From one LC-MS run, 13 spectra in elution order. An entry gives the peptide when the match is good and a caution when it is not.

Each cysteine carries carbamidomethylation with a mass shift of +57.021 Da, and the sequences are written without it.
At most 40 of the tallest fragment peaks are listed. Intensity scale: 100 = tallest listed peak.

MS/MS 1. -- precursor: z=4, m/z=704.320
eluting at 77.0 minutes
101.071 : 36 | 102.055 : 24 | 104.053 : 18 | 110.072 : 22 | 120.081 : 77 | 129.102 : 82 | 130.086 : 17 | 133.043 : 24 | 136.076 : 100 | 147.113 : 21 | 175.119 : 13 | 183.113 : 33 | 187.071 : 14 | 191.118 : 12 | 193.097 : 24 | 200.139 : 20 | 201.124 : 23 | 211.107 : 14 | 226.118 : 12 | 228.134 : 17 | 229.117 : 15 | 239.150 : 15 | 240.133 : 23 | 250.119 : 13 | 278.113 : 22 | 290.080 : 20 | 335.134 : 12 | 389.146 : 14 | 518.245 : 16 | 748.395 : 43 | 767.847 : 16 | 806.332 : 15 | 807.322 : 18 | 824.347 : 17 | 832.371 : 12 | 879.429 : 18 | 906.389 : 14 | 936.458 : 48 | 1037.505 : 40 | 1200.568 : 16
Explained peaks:
ion	m/z
y1	147.113
y7	748.395
y8	879.429
y9	936.458
y10	1037.505
y11	1200.568
y14 2+	767.847
y15 2+	832.371
b6	824.347
y1-H2O	129.102
y1-NH3	130.086
b2-H2O	239.150
b2-NH3	240.133
b2-H2O 2+	120.081
b4-NH3	518.245
b6-H2O	806.332
b6-NH3	807.322
b7-NH3	906.389
a1	101.071
internal EG	187.071
internal EV-CO	201.124
internal EV-H2O	211.107
internal EV	229.117
internal YN-CO	250.119
internal YN	278.113
internal CE	290.080
internal GYN	335.134
internal CEV	389.146
E immonium	102.055
M immonium	104.053
C(cam) immonium	133.043
Y immonium	136.076
Ranked matches: {"QKFMCEVQ(deam)VEGYNYTGMGNSTNKK": "65%", "QKFMCEVQVEGYNYTGMGNSTNKK picked at isotope +1": "20%"}
Protein: ATP-dependent RNA helicase A (DHX9, Q08211)

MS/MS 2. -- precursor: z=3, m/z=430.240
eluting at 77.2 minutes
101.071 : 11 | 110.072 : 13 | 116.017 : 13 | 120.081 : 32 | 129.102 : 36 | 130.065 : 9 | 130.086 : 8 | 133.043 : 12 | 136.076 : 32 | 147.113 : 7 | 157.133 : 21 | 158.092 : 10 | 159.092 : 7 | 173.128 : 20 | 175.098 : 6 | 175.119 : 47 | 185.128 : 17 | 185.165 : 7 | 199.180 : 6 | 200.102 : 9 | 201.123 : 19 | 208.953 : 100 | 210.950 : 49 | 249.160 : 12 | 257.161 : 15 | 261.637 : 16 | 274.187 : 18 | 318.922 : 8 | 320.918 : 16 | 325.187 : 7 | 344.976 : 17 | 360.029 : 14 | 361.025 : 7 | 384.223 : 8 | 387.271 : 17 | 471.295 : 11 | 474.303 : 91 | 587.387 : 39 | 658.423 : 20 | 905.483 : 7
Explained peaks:
ion	m/z
y1	175.119
y2	274.187
y3	387.271
y4	474.303
y5	587.387
y6	658.423
y8	905.483
b2	185.128
b4	384.223
y1-NH3	158.092
y2-NH3	257.161
a2	157.133
Q immonium	101.071
C(cam) immonium	133.043
Ranked matches: {"LAAQSCALSLVR": "99%"}
Calculated monoisotopic mass: 1287.6969 Da; Protein: ATP-dependent RNA helicase A (DHX9, Q08211)

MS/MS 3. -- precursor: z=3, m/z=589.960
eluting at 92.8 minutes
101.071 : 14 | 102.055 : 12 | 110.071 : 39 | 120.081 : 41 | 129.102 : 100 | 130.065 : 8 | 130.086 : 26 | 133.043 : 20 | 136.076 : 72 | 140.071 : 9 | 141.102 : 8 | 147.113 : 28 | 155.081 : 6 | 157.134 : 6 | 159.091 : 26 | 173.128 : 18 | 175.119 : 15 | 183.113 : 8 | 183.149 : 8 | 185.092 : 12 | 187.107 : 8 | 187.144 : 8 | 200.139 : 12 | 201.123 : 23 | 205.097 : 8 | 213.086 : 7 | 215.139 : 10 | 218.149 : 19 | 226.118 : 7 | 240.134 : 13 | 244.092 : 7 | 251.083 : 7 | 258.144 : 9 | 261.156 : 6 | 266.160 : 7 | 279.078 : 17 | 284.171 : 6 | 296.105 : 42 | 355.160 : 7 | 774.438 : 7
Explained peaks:
ion	m/z
y1	147.113
y2	218.149
y7	774.438
y1-H2O	129.102
y1-NH3	130.086
y2-H2O	200.139
y2-NH3	201.123
a1	133.043
a2	296.105
Q immonium	101.071
E immonium	102.055
Y immonium	136.076
W immonium	159.091
Ranked matches: {"CYGGLWEKDQLSIAK": "60%"}

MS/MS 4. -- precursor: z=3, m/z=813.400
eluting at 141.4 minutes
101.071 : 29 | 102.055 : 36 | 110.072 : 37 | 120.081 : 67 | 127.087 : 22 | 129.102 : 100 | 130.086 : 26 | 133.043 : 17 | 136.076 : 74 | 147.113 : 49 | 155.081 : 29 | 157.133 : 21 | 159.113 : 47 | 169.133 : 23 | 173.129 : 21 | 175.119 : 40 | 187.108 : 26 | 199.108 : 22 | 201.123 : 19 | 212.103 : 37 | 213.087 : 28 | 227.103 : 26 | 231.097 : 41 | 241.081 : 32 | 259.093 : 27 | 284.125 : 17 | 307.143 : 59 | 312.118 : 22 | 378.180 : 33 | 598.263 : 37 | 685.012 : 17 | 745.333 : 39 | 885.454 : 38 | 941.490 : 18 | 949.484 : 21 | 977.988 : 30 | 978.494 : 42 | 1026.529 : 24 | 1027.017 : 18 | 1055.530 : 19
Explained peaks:
ion	m/z
y1	147.113
y2	307.143
y3	378.180
y5	598.263
y6	745.333
y17 2+	885.454
y20 2+	977.988
y21 2+	1026.529
b2	259.093
y1-H2O	129.102
y1-NH3	130.086
b2-H2O	241.081
b3-H2O	312.118
a1	102.055
a2	231.097
internal GP-CO	127.087
internal GP	155.081
internal GPG	212.103
F immonium	120.081
C(cam) immonium	133.043
Y immonium	136.076
y20 2+ isotope	978.494
Ranked matches: {"EEAGPGGAGGGGSRVELLVFGYACK": "90%"}
Calculated monoisotopic mass: 2437.1696 Da; Protein: Splicing factor, suppressor of white-apricot homolog (SFSWAP, Q12872)

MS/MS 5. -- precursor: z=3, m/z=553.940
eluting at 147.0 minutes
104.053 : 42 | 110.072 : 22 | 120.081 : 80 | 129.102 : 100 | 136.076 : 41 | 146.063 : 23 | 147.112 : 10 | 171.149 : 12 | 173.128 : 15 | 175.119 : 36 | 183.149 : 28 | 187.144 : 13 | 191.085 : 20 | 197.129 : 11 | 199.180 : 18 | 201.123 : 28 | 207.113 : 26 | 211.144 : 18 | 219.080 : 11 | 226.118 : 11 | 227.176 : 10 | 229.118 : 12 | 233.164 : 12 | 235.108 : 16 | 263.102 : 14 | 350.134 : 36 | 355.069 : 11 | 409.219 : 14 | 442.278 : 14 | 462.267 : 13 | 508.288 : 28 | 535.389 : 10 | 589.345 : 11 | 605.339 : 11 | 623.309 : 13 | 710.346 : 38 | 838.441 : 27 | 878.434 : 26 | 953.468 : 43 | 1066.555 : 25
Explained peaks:
ion	m/z
y1	175.119
y3	409.219
y4	508.288
y5	623.309
y6	710.346
y7	838.441
y8	953.468
y9	1066.555
b2	219.080
a2	191.085
internal SFD	350.134
M immonium	104.053
F immonium	120.081
Ranked matches: {"MSFDIIDKSDVFSR": "99%"}
Calculated monoisotopic mass: 1658.7974 Da; Protein: SURP and G-patch domain-containing protein 2 (SUGP2, Q8IX01)

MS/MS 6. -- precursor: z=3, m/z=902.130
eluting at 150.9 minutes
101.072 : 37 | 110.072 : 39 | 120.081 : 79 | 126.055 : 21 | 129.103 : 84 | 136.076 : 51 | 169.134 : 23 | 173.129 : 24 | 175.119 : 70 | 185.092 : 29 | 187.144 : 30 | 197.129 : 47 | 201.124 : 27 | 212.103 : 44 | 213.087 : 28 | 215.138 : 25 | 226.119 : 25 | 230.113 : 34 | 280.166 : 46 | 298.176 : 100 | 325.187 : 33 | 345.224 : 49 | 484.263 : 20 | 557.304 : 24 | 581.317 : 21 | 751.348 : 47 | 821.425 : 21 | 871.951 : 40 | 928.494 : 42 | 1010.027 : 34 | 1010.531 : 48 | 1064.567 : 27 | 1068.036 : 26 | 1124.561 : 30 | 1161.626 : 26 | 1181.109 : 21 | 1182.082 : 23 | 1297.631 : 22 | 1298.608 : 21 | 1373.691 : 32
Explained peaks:
ion	m/z
y1	175.119
y3	345.224
y5	557.304
y14 2+	821.425
y15 2+	871.951
y16 2+	928.494
y17 2+	1010.027
y19 2+	1124.561
y20 2+	1181.109
b2	230.113
b2-H2O	212.103
b2-NH3	213.087
b3-H2O	325.187
a1	101.072
Y immonium	136.076
y17 2+ isotope	1010.531
Ranked matches: {"QTILNDYITSQQMQVNLRPDVAR picked at isotope +1": "75%", "QTILN(deam)DYITSQQMQVNLRPDVAR": "15%"}
Protein: Nuclear receptor corepressor 1 (NCOR1, O75376)

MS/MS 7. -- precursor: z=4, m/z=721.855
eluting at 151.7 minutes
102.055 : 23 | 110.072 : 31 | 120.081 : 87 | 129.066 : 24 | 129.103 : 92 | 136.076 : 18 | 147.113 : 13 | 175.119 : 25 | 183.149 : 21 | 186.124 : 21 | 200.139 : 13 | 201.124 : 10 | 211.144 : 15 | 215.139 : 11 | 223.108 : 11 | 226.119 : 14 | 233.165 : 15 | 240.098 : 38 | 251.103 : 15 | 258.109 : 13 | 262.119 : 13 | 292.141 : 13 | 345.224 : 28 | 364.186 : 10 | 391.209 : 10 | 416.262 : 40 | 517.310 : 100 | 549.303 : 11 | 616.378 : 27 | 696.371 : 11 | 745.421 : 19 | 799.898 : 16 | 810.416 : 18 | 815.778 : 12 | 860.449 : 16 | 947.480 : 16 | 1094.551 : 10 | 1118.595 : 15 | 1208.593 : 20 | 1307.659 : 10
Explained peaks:
ion	m/z
y1	175.119
y3	345.224
y4	416.262
y5	517.310
y6	616.378
y7	745.421
y8	860.449
y9	947.480
y10	1094.551
y11	1208.593
y12	1307.659
y15 2+	799.898
b2	186.124
b5	549.303
b6	696.371
b7	810.416
internal AG	129.066
internal VT	201.124
internal SY-CO	223.108
internal SY	251.103
internal FN	262.119
internal PGH	292.141
internal SYL	364.186
internal PGHV	391.209
E immonium	102.055
H immonium	110.072
F immonium	120.081
Y immonium	136.076
Ranked matches: {"GKSYLFNIM(ox)DTPGHVNFSDEVTAGLR": "99%"}
Calculated monoisotopic mass: 2883.3861 Da; Protein: 116 kDa U5 small nuclear ribonucleoprotein component (EFTUD2, Q15029)

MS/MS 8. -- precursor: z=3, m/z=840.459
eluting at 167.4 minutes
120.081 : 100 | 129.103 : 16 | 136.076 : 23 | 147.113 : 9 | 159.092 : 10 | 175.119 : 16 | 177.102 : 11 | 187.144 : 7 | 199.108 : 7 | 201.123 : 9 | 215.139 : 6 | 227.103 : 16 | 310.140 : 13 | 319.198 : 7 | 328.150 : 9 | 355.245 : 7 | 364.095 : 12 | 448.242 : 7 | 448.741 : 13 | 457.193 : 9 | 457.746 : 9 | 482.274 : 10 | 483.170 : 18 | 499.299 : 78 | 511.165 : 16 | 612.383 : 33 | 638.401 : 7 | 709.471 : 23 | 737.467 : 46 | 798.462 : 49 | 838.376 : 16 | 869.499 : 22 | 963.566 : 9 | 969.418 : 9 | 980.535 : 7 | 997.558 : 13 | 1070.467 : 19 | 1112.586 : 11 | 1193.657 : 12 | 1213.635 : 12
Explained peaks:
ion	m/z
y1	175.119
y5	499.299
y6	612.383
y7	798.462
y8	869.499
y9	997.558
y10	1112.586
y11	1213.635
b3	355.245
b6	638.401
b7	737.467
b9	963.566
b11	1193.657
y5-NH3	482.274
y9-NH3	980.535
a7	709.471
internal LT-CO	187.144
internal PE-CO	199.108
internal LT	215.139
internal PE	227.103
internal PET-H2O	310.140
internal PET	328.150
internal PETE	457.193
W immonium	159.092
Ranked matches: {"VVRVPSVPETELTDQAWLPAGVR": "99%"}
Calculated monoisotopic mass: 2518.3544 Da; Protein: Nucleolar protein 6 (NOL6, Q9H6R4)

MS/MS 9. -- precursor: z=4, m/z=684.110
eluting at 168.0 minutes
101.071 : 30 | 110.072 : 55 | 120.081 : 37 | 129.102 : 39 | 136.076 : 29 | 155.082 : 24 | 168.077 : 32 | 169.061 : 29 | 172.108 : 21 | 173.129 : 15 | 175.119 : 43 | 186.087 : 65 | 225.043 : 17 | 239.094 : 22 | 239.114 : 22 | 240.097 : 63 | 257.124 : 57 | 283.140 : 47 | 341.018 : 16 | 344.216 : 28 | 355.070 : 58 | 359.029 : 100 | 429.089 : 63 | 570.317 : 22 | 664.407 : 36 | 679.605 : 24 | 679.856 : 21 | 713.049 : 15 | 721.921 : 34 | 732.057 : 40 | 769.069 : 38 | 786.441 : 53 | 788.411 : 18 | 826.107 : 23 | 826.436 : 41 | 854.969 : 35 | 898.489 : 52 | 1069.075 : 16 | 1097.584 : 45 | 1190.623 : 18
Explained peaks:
ion	m/z
y1	175.119
y6 2+	344.216
y12 2+	664.407
y13 2+	721.921
y14 2+	786.441
y15 2+	854.969
y15 3+	570.317
y16 2+	898.489
y21 2+	1069.075
y21 3+	713.049
y22 2+	1097.584
y22 3+	732.057
y25 3+	826.107
b2	186.087
b3	257.124
b2-H2O	168.077
b2-NH3	169.061
b3-H2O	239.114
b3-NH3	240.097
a1	101.071
prec-NH3 4+	679.605
internal PG	155.082
internal PGQ	283.140
H immonium	110.072
prec-NH3 4+ isotope	679.856
y25 3+ isotope	826.436
Ranked matches: {"QGAPGQGGGGGLSHEDTLALLEGLVSRR picked at isotope +1": "90%"}
Calculated monoisotopic mass: 2731.4002 Da; Protein: SUN domain-containing protein 2 (SUN2, Q9UH99)

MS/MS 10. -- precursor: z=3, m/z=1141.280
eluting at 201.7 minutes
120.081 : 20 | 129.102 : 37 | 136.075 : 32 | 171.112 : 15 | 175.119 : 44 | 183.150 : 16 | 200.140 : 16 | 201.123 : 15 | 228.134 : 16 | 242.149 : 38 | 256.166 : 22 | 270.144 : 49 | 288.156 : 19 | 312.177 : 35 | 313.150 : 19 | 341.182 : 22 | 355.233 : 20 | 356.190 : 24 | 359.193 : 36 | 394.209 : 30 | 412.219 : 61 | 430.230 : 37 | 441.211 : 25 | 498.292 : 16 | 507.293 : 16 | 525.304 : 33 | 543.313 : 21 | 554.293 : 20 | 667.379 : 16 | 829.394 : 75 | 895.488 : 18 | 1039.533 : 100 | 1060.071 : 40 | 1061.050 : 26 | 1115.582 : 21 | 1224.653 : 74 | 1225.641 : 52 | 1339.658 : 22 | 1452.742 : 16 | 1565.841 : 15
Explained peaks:
ion	m/z
y1	175.119
y2	312.177
y6	829.394
y8	1039.533
y10	1224.653
y11	1339.658
y12	1452.742
y13	1565.841
y19 2+	1060.071
b3	288.156
b4	359.193
b5	430.230
b6	543.313
y15-NH3 2+	895.488
y20-NH3 2+	1115.582
b3-H2O	270.144
b4-H2O	341.182
b5-H2O	412.219
b6-H2O	525.304
internal VA	171.112
internal NL-CO	200.140
internal TV	201.123
internal NL	228.134
internal LQ	242.149
internal AAL	256.166
internal PTGG	313.150
internal LLQ	355.233
internal LQN	356.190
internal PTGGQ	441.211
internal PTGGQL	554.293
Y immonium	136.075
Ranked matches: {"STVAALLQNLYQPTGGQLLLDGKPLPQYEHR picked at isotope +1": "65%", "STVAALLQN(deam)LYQPTGGQLLLDGKPLPQYEHR": "10%", "STVAALLQ(deam)NLYQPTGGQLLLDGKPLPQYEHR": "5%", "STVAALLQNLYQ(deam)PTGGQLLLDGKPLPQYEHR": "5%"}
Protein: Antigen peptide transporter 1 (TAP1, Q03518)

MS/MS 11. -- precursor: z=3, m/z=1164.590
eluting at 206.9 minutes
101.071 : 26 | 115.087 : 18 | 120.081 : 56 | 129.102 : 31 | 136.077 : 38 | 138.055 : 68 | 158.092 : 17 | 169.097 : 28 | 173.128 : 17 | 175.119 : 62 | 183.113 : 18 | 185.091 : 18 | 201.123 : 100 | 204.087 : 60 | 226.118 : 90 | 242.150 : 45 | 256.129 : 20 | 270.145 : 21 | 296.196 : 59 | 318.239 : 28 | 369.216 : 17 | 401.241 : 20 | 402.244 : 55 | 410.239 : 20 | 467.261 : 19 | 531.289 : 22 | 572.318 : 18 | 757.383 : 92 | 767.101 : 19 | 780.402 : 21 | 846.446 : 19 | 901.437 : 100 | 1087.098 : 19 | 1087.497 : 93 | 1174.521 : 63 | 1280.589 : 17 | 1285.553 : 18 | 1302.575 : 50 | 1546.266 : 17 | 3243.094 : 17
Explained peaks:
ion	m/z
y1	175.119
y4	402.244
y5	531.289
y7	757.383
y9	901.437
y11	1087.497
y12	1174.521
y13	1302.575
b2	201.123
b4	401.241
y1-NH3	158.092
y13-NH3	1285.553
b2-H2O	183.113
b3-H2O	296.196
a2	173.128
internal PA	169.097
internal SP	185.091
internal PQ	226.118
internal LQ	242.150
internal SPA	256.129
internal LSPA	369.216
internal PALQ	410.239
internal PQLQ	467.261
Q immonium	101.071
F immonium	120.081
Ranked matches: {"LSLSPALQDALHTFPQLQVEQSGEGSPEEGAVR picked at isotope +1": "85%"}
Calculated monoisotopic mass: 3489.7376 Da; Protein: Proline-rich protein 12 (PRR12, Q9ULL5)

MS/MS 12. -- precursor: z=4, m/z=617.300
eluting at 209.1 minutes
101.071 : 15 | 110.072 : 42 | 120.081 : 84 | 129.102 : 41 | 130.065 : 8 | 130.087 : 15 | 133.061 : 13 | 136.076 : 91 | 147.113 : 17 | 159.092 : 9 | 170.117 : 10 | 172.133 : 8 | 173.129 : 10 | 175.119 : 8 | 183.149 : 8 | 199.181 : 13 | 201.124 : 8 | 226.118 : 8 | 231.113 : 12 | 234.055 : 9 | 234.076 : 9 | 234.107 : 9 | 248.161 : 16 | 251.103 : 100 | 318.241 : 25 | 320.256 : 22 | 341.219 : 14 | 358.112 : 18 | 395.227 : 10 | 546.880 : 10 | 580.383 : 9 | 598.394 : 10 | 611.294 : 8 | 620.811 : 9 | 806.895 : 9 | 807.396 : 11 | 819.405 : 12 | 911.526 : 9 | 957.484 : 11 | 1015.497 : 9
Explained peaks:
ion	m/z
y1	147.113
y2	248.161
y3	395.227
y6	819.405
y15 2+	957.484
y1-H2O	129.102
y1-NH3	130.087
Q immonium	101.071
H immonium	110.072
F immonium	120.081
Y immonium	136.076
Ranked matches: {"NYQFDFLRPQ(deam)HSLFNYFTK": "60%", "N(deam)YQFDFLRPQHSLFNYFTK": "20%", "NYQ(deam)FDFLRPQHSLFNYFTK": "5%"}
Protein: Splicing factor 3A subunit 1 (SF3A1, Q15459)

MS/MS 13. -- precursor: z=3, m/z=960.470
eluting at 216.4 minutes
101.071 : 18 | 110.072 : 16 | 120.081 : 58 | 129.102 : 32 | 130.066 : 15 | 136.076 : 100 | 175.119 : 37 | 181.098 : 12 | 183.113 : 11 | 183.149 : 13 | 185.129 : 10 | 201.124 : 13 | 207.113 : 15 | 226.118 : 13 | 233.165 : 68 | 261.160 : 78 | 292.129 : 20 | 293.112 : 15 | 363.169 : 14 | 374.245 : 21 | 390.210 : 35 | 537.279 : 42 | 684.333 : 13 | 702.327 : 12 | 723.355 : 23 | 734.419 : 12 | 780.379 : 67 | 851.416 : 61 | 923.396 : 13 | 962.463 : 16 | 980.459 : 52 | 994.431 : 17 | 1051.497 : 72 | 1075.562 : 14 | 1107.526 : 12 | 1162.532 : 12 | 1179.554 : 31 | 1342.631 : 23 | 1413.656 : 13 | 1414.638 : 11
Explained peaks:
ion	m/z
y1	175.119
y3	390.210
y4	537.279
y5	723.355
y6	780.379
y7	851.416
y8	980.459
y9	1051.497
y10	1179.554
y12	1413.656
b2	261.160
b3	374.245
b10	1075.562
b12 2+	684.333
y10-NH3	1162.532
a2	233.165
internal LA	185.129
internal YQ	292.129
internal YE	293.112
internal AYQ	363.169
Q immonium	101.071
F immonium	120.081
Y immonium	136.076
Ranked matches: {"IFLAGKDGCLYEVAYQAEAGWFSQR": "99%"}
Calculated monoisotopic mass: 2878.3749 Da; Protein: Nuclear pore complex protein Nup155 (NUP155, O75694)

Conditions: The analysed material came from Homo sapiens. Conditions of this sample: material: peripheral blood mononuclear cells; treatment: untreated control; extract: nuclear proteins; method: Q Exactive LC-MS/MS. The protein sample was treated with trypsin for digestion. For these spectra the fragmentation method was HCD.